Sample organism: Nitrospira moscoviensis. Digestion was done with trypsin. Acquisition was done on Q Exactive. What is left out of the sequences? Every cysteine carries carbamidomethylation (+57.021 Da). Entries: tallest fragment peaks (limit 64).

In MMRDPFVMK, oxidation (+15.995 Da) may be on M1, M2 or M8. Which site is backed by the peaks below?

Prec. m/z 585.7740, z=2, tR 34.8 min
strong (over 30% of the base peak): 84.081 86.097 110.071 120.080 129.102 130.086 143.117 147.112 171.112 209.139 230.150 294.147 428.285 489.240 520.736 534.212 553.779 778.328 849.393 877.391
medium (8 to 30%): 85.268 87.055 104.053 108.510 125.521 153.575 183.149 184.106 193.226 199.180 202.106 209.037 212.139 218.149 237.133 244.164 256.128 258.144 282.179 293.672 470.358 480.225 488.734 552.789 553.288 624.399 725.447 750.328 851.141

Fits M8, not M2: b4 at 534.212, b6 at 778.328 and b7 at 877.391. ion(s): b4 at 534.212, b6 at 778.328 and b7 at 877.391 | fits: M8 | does not fit: M1. Answer: M8 (MMRDPFVM(+15.99)K).

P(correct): 99%
Ions assigned: 84.081 (imm K-NH3); 104.053 (imm M); 120.080 (imm F); 129.102 (y1-H2O); 130.086 (y1-NH3); 147.112 (y1); 230.150 (y2-CH4SO); 294.147 (y2); 534.212 (b4); 778.328 (b6); 877.391 (b7)
Further peaks fit a co-eluting peptide: VASSVTPVPLAK, 2+, precursor 584.85. Ions: 171.112 (b2); 218.149 (y2); 258.144 (b3); 428.285 (y4); 624.399 (y6); 725.447 (y7)